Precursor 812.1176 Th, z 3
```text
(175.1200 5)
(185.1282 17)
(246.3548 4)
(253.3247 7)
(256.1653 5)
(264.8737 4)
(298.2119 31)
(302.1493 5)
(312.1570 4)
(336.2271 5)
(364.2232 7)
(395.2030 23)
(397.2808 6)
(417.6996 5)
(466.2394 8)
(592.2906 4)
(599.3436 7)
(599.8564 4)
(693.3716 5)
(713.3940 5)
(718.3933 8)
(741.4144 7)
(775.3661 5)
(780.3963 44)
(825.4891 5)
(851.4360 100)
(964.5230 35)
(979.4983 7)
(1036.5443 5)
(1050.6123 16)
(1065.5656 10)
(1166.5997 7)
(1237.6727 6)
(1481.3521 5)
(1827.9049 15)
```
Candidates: {"IALVSQEPVLFATTIASNIAYGR": 0.99}
PTMs: none; Molecular formula: C111H180N28O33; Mass error: +1.7 ppm; Matched intensity: 71%; Backbone bonds with an ion: 13 of 22; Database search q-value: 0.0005; Organism: Nematostella vectensis; Neutral mass: 2433.331 Da
Fragment assignments:
y1	175.1200
b2	185.1282
b3	298.2119
y3	395.2030
b4	397.2808
y4	466.2394
y6	693.3716
b7	741.4144
y7	780.3963
y8	851.4360
y9	964.5230
b10	1050.6123
y10	1065.5656

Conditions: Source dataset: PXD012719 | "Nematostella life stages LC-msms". The sample is from Nematostella vectensis. Proteins were subjected to digestion with trypsin. Measurements were performed with Q Exactive as the instrument. Fragment peaks have been charge-reduced to 1+ wherever their charge could be determined.